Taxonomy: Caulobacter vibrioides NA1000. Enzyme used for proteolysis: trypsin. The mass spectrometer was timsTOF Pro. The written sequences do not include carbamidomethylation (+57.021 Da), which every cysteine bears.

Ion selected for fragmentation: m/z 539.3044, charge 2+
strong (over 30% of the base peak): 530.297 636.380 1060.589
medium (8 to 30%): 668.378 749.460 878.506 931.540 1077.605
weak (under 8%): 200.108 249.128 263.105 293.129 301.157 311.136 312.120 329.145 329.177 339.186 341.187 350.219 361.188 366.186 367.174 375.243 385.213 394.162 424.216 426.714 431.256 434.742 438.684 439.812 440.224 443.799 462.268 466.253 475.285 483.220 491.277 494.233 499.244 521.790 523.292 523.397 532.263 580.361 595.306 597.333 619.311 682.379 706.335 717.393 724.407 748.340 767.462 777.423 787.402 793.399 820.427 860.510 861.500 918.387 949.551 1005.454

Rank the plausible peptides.
QAELGLKYR
How sure: 98%
Runners-up: none close

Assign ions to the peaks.
  636.380 y5+
  749.460 y6+
  375.243 y6++
  878.506 y7+
  949.551 y8+
  475.285 y8++
  329.145 b3+
  499.244 b5+
  860.510 y7-H2O+
  861.500 y7-NH3+
  931.540 y8-H2O+
  311.136 b3-H2O+
  312.120 b3-NH3+
  424.216 b4-H2O+
  595.306 b6-NH3+
  530.297 parent-H2O++
  1077.605 parent+
  462.268 internal-GLKY

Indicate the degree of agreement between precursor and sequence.
The theoretical m/z is 539.3062, which gives an error of -3.3 ppm.